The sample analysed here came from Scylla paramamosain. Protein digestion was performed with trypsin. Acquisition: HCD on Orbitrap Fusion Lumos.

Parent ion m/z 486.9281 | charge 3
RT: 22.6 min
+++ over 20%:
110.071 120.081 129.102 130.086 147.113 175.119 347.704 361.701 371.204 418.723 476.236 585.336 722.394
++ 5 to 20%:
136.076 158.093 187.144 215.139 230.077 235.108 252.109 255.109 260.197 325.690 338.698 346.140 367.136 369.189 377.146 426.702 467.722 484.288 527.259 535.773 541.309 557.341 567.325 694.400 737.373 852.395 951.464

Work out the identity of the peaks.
[(147.11, "y1"), (260.20, "y2"), (371.20, "b3"), (484.29, "b4"), (585.34, "b5"), (722.39, "b6"), (361.70, "b6^2"), (418.72, "b7^2"), (951.46, "b8"), (476.24, "b8^2"), (129.10, "y1-H2O"), (130.09, "y1-NH3"), (567.33, "b5-H2O"), (467.72, "b8-NH3^2"), (557.34, "a5"), (694.40, "a6"), (187.14, "internal-LT-CO"), (215.14, "internal-LT"), (230.08, "internal-ND"), (252.11, "internal-HN"), (367.14, "internal-HND"), (377.15, "internal-NDF"), (110.07, "Imm-H"), (120.08, "Imm-F")]

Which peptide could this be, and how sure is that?
VDRLTHNDFTLK, 99%

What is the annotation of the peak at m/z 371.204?
m/z 371.204 = b3; the first 3 residues (VDR), charge 1+.

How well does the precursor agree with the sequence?
The computed m/z is 486.9282; the error is therefore -0.1 ppm.

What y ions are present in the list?
y1 and y2.